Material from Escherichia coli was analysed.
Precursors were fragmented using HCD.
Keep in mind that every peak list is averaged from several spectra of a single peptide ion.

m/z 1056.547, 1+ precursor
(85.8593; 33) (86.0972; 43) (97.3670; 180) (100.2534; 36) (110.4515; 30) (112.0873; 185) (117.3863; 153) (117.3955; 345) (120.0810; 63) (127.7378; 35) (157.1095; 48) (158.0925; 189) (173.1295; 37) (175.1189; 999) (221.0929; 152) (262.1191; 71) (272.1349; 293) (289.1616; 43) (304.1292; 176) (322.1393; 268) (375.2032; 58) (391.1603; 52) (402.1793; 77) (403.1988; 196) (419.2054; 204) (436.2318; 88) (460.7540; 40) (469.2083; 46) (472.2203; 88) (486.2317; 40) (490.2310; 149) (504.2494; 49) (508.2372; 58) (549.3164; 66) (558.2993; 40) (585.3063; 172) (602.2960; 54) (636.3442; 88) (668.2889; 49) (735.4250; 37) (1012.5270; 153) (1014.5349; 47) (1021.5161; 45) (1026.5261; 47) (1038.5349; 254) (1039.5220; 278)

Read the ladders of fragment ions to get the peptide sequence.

Precursor m/z 1056.547 at 1+ works out to 1055.540 Da neutral mass.

y ions in order from the C-terminus, measured from water plus a proton (19.018):
y1 175.1189: +156.1011 = R
y2 289.1616: +114.0427 = N
y3 436.2318: +147.0702 = F
y4 549.3164: +113.0846 = L/I
y5 636.3442: +87.0278 = S
y6 735.4250: +99.0808 = V
Subtracting the last y ion from MH+: 321.12 = residues not identified by this step

Here is the b series, read from the N-terminus and starting from a proton (1.007):
b2 221.0929: +220.0856 = a gap consistent with G + Y
b3 322.1393: +101.0464 = T
b 508.2372: +186.0979 = a gap consistent with W, or S + V

The steps fix <gap 220.0856>TVSLFNR, where a mass stands for residues that they leave open. L stands for leucine or isoleucine, which have the same mass.

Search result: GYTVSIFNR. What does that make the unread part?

220.0856 Da is GY, whose residues add up to 220.085.
Calculated mass 1055.540 Da; observed 1055.540 Da.

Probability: 99%
Peak identities: 86.0972 immonium L/I; 112.0873 immonium R-NH3; 120.0810 immonium F; 157.1095 y1-H2O; 175.1189 y1; 221.0929 b2; 262.1191 internal FN; 289.1616 y2; 322.1393 b3; 375.2032 internal IFN; 403.1988 b4-H2O; 436.2318 y3; 490.2310 b5-H2O; 508.2372 b5; 549.3164 y4; 636.3442 y5; 735.4250 y6; 1038.5349 precursor-H2O; 1039.5220 precursor-NH3